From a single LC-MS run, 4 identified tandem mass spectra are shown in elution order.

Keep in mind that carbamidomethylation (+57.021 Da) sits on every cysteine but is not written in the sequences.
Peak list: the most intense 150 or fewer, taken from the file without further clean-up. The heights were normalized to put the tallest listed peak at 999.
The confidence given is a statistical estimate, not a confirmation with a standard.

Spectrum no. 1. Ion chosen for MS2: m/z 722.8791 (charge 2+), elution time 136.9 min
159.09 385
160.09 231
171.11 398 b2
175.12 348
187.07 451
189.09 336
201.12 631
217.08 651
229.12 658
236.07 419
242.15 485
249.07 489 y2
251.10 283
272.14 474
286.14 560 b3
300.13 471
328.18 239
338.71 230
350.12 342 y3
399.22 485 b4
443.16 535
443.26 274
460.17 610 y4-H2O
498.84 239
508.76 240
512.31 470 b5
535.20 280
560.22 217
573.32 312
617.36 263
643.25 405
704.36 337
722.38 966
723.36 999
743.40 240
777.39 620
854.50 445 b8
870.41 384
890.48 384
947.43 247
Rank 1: VADILTQLLQTDD
Chance of being right: 99%
Mods: none
Monoisotopic mass: 1443.7457 Da
Matched intensity: 22%
Backbone bonds with an ion: 7 of 12
Neutral mass: 1443.744 Da

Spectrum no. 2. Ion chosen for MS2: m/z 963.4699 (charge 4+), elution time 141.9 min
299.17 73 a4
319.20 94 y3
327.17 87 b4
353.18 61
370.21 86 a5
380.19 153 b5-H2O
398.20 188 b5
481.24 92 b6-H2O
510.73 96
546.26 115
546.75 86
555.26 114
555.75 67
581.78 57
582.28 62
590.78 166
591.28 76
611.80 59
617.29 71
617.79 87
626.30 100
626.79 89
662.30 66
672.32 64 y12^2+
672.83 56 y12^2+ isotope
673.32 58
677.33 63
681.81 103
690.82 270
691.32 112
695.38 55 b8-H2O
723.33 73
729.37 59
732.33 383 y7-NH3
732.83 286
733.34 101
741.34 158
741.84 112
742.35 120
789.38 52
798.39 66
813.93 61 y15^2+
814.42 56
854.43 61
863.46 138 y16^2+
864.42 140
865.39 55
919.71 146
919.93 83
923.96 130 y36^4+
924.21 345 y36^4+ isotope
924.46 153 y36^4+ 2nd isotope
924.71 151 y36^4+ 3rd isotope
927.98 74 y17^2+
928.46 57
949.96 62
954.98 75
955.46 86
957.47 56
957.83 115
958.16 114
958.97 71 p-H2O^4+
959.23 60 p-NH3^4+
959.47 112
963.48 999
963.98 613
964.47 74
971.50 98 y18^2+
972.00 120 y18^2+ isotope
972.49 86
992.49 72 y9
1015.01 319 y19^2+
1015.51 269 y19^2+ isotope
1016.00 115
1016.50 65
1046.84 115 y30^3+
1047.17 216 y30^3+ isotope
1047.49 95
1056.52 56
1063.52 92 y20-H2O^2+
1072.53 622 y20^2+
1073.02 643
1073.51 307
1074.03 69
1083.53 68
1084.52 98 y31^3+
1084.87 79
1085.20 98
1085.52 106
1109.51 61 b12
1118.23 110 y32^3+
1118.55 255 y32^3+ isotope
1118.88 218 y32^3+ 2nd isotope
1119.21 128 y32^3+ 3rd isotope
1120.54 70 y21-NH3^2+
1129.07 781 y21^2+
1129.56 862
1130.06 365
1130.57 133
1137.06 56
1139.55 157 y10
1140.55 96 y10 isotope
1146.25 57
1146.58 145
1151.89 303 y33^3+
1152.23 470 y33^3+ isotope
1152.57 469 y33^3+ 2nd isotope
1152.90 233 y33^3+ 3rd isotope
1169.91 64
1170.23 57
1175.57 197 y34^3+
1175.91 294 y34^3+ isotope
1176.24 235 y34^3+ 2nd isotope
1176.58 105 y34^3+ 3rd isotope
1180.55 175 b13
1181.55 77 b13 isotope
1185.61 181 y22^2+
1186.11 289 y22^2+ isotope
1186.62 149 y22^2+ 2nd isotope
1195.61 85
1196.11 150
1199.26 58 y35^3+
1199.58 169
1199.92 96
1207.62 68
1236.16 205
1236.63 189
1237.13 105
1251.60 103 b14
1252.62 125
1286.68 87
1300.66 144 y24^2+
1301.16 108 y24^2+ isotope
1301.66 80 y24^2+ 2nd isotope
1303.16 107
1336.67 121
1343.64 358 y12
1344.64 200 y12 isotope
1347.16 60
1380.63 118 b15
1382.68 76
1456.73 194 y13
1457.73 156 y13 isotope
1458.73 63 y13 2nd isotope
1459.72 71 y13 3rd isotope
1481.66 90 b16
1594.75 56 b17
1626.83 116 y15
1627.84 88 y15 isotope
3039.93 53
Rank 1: TGPAATTLSDTAAAETLIDSSEVAVIGFFKDVESDTAK with a sodium ion in place of a proton (+21.982 Da) (unlocalised)
Chance of being right: 90%
Neutral mass: 3849.850 Da

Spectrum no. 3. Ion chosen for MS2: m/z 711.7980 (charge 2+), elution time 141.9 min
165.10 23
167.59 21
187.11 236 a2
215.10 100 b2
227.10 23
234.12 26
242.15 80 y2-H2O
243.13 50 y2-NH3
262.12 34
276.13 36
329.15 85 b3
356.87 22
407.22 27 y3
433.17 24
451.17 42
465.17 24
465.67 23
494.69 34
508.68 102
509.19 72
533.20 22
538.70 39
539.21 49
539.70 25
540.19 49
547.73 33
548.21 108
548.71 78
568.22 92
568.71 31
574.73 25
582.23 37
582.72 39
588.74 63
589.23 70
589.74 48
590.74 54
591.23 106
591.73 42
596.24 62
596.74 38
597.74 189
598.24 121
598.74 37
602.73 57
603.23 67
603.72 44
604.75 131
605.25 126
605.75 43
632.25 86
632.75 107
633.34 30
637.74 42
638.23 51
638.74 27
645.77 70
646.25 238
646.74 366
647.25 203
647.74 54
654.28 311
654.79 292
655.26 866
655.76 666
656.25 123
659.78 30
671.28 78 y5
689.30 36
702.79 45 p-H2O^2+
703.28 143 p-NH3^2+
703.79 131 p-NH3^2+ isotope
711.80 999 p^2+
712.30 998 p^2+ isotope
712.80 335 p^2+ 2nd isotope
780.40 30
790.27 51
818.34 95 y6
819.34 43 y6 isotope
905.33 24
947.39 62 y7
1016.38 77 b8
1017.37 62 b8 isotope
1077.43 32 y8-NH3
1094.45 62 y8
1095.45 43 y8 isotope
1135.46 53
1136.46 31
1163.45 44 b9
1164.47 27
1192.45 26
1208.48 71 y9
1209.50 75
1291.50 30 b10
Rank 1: DVNFEFPEFQL with a calcium ion in place of two protons (+37.947 Da); the site is not settled
Chance of being right: 90%
Neutral mass: 1421.581 Da

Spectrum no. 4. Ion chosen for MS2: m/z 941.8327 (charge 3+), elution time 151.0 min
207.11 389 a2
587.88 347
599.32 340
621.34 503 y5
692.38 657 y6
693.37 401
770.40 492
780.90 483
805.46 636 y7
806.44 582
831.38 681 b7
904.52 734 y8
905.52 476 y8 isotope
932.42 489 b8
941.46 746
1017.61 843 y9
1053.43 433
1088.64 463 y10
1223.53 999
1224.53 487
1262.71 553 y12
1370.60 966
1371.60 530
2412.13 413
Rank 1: AYEPQELTPFVTAISSALVIAAIFDR selected as M+1
Chance of being right: 90%
Mods: none
Monoisotopic mass: 2821.4902 Da
Matched intensity: 47%
Backbone bonds with an ion: 9 of 25
Neutral mass: 2822.476 Da (M+1 peak)

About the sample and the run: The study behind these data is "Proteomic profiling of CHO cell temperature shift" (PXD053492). Taxon: Cricetulus griseus. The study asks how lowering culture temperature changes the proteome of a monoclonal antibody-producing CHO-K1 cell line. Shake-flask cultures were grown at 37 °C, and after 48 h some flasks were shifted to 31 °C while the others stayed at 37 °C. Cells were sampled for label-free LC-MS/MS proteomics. Conditions of this sample: strain: CHO-K1 (monoclonal antibody producing); material: cells; medium: SFM-II; treatment: 37 °C (no shift). For digestion, trypsin was used. For these measurements the instrument was Orbitrap Eclipse and fragmentation was done by HCD.